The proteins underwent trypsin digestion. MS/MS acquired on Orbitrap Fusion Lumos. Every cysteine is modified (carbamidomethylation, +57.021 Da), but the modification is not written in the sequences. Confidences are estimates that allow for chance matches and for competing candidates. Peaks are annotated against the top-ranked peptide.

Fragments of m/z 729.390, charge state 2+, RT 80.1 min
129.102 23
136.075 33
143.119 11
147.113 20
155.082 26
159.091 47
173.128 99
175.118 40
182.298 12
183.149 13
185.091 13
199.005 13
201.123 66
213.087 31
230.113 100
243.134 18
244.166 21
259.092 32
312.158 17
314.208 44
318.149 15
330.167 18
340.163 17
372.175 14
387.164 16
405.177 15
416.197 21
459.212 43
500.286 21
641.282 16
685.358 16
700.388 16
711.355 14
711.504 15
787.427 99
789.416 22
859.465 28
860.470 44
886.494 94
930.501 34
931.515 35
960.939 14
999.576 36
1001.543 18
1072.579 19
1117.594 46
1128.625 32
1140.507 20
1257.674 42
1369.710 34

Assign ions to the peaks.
[(175.118, "y1"), (700.388, "y5"), (787.427, "y6"), (886.494, "y7"), (999.576, "y8"), (500.286, "y8(2+)"), (1128.625, "y9"), (1257.674, "y10"), (201.123, "b2"), (330.167, "b3"), (459.212, "b4"), (312.158, "b3-H2O"), (173.128, "a2"), (243.134, "internal IE"), (259.092, "internal EE"), (372.175, "internal IEE")]

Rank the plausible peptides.
SIEEIVSFQHLR
ID confidence: very high, 99%

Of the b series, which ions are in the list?
b2, b3 and b4.